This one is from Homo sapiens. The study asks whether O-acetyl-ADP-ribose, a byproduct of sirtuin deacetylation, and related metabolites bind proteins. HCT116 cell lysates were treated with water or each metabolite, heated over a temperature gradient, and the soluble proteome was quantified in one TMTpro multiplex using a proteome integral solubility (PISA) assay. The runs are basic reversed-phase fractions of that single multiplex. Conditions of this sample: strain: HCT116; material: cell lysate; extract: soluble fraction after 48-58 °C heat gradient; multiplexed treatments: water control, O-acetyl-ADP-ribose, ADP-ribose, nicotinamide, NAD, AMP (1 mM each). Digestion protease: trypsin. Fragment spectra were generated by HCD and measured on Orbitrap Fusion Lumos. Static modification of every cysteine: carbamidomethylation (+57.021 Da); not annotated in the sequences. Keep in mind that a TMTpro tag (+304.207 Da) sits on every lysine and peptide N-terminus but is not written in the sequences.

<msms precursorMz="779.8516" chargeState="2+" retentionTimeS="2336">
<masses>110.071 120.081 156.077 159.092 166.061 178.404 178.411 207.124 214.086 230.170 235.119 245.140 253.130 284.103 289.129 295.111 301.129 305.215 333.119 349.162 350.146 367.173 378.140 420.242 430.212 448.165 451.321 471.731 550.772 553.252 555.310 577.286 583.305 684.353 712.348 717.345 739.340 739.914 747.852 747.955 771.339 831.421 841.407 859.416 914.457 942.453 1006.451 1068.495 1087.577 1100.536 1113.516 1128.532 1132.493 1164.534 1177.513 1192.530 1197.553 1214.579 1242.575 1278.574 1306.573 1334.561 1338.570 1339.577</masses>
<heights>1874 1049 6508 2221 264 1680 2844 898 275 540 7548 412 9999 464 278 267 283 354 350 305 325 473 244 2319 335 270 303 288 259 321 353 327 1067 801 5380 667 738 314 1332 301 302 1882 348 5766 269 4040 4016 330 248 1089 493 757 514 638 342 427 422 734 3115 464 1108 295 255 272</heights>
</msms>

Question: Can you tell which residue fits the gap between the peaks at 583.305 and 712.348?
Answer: The match is glutamate (E): gap 129.043, residue mass 129.043.

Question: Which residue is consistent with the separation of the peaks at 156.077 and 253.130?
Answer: For a gap of 97.053, the match is proline (P), with residue mass 97.053.

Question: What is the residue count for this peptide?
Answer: The peptide is 9 residues long.

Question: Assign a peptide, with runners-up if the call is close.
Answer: DYEFM[Oxidation]WNPH (near certain)

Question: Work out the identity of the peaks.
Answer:
m/z 110.07: imm H
m/z 120.08: imm F
m/z 156.08: y1+
m/z 159.09: imm W
m/z 235.12: y2-H2O+
m/z 253.13: y2+
m/z 295.11: int(FM[Oxidation])
m/z 301.13: int(WN)
m/z 305.22: whole tag
m/z 349.16: y3-H2O+
m/z 350.15: y3-NH3+
m/z 367.17: y3+
m/z 420.24: b1+
m/z 448.17: int(M[Oxidation]WN)
m/z 553.25: y4+
m/z 555.31: a2+
m/z 583.31: b2+
m/z 684.35: a3+
m/z 712.35: b3+
m/z 747.85: precursor-CH4SO++
m/z 771.34: precursor-NH3++
m/z 831.42: a4+
m/z 841.41: b4-H2O+
m/z 859.42: b4+
m/z 942.45: b5-CH4SO+
m/z 1006.45: b5+
m/z 1128.53: b6-CH4SO+
m/z 1164.53: a6+
m/z 1192.53: b6+
m/z 1242.58: b7-CH4SO+
m/z 1278.57: a7+
m/z 1306.57: b7+

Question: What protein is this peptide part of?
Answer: Creatine kinase B-type (CKB, P12277), residues 268 to 276.

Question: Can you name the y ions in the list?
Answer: y1, y2, y3 and y4.

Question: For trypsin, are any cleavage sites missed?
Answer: No missed cleavages.

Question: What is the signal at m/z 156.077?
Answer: The ion y1+ gives the peak at m/z 156.077; it corresponds to the last residue (H), charge 1+.